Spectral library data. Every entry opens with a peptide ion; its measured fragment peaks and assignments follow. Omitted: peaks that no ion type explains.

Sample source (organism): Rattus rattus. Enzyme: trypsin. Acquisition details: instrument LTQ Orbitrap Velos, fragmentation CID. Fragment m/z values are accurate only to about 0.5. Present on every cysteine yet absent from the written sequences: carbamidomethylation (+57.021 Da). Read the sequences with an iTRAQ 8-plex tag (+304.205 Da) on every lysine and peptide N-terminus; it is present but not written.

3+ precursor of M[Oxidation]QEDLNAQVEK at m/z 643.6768
404.51   44 (y4++)
451.38   268 (y1+)
469.35   64 (b5++)
526.39   133 (b6++)
561.93   999 (b7++)
580.38   803 (y2+ or b2+)
617.03   133 (b8-H2O++)
675.56   804 (y9++ or b9++)
679.48   447 (y3+)
680.49   83 (y3+ isotope)
709.40   44 (b3+)
807.52   117 (y4+)
824.45   112 (b4+)
878.71   43 (y5+)
937.55   109 (b5+)
938.68   35 (b5+ isotope)
1051.58   84 (b6+)
1122.59   66 (b7+)
1250.53   38 (b8+)
Match probability: 99%

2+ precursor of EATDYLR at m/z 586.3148
175.09   83 (y1+)
434.32   331 (b1+)
451.34   999 (y3+)
452.34   196 (y3+ isotope)
505.20   135 (b2+)
667.40   114 (y5+)
703.40   65 (b4-H2O+)
721.41   823 (b4+)
722.42   175 (b4+ isotope)
738.43   429 (y6+)
739.52   147 (y6+ isotope)
884.49   145 (b5+)
885.55   59 (b5+ isotope)
997.58   88 (b6+)
Match probability: 99%

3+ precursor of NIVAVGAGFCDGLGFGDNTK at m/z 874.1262
451.39   186 (y1+)
532.36   213 (b2+)
631.48   436 (b3+)
632.47   118 (b3+ isotope)
666.50   192 (y3+)
702.56   366 (b4+)
733.65   248 (b12++)
781.57   183 (y4+)
801.64   999 (b5+)
802.62   345 (b5+ isotope)
818.75   180 (b14++)
820.56   112 (y5-H2O+)
821.48   115 (y5-NH3+)
837.56   113 (y13-H2O++)
838.56   951 (y5+)
839.58   271 (y5+ isotope)
910.74   196 (y15++)
920.67   144 (b16++)
929.69   343 (b7+)
930.70   148 (b7+ isotope)
985.64   250 (y6+)
986.68   282 (b8+)
987.69   108 (b8+ isotope)
1042.62   703 (y7+)
1043.62   263 (y7+ isotope)
1085.81   221 (b19++)
1133.72   276 (b9+)
1134.73   119 (b9+ isotope)
1578.83   106 (b13+)
Match probability: 99%

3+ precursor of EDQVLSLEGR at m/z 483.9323
232.19   204 (y2+)
281.30   59 (y5++)
328.85   77 (y6-H2O++)
337.88   310 (y6++)
339.22   130 (b3++)
361.27   485 (y3+)
362.27   49 (y3+ isotope)
378.40   58 (y7-H2O++)
387.43   78 (y7++)
388.85   692 (b4++)
434.15   172 (b1+)
445.43   504 (b5++)
451.37   125 (y8++)
488.96   68 (b6++)
536.41   430 (b7-H2O++)
545.46   80 (b7++)
549.31   82 (b2+)
561.31   999 (y5+)
562.29   214 (y5+ isotope)
610.01   149 (b8++)
656.44   209 (y6-H2O+)
674.46   583 (y6+)
675.46   173 (y6+ isotope)
677.39   605 (b3+)
678.44   109 (b3+ isotope)
773.61   52 (y7+)
776.48   674 (b4+)
777.49   174 (b4+ isotope)
889.59   69 (b5+)
958.60   93 (b6-H2O+)
Match probability: 99%